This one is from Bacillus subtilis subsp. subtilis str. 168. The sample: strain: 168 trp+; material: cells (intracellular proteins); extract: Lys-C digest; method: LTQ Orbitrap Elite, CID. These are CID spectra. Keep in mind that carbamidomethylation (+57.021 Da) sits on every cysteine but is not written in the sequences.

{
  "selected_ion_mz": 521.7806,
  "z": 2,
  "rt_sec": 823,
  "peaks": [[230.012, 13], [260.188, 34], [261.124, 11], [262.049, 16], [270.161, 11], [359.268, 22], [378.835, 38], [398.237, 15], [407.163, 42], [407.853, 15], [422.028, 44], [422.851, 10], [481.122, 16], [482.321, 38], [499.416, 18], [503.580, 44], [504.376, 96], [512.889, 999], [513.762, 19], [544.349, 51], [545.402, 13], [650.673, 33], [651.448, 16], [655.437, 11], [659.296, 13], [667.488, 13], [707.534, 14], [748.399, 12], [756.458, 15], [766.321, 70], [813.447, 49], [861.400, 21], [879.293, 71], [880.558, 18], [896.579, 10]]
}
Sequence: QTGPDGQVIK (fairly high, 90%)
PTMs: none
Calculated mass: 1041.5455 Da
Mass error: +1.1 ppm
Bond coverage: 4 of 9
Protein: Succinate--CoA ligase [ADP-forming] subunit beta (sucC, P80886)
Residues: 85-94
Organism: Bacillus subtilis
Specificity: one end was not made by the enzyme
Explained peaks:
260.188,y(2)
359.268,y(3)
398.237,y(8)-H2O²⁺
544.349,y(5)
766.321,b(8)-NH3
813.447,y(8)